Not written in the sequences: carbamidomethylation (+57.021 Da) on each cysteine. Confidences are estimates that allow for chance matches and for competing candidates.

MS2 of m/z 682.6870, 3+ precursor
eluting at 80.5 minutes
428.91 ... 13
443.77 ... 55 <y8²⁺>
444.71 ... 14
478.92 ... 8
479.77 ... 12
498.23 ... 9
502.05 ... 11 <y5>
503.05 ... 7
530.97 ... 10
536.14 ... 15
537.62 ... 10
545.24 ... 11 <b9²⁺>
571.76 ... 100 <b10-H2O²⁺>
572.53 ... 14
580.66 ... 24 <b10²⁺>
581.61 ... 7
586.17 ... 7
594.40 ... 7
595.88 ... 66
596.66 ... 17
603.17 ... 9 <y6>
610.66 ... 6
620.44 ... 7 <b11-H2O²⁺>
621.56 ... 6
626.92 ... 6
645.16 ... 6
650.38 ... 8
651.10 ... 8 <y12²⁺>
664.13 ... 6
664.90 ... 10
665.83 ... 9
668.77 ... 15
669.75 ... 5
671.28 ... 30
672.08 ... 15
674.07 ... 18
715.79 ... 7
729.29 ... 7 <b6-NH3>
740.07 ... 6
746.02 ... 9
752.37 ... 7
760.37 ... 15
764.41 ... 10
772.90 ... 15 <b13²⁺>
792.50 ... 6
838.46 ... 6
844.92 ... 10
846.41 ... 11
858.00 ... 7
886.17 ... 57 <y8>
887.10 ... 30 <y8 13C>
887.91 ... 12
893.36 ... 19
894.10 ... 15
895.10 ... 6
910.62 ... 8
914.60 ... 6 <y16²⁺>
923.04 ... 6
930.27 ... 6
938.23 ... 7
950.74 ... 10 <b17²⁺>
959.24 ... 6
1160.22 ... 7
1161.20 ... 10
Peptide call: AFNLNWEITAPWTGAQVK (confidence 90%)
Mods: none
Mass error: +1.0 ppm
Share of listed intensity explained: 39%
Order not fixed by the main ion series: A1-F2, N3-W6, E7-T9, P11-W12, G14-V17

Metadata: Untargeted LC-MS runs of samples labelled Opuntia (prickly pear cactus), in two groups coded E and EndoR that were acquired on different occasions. Proteolytic enzyme: trypsin. Fragmentation was done with CID. Expect fragment mass errors of up to 0.5 m/z.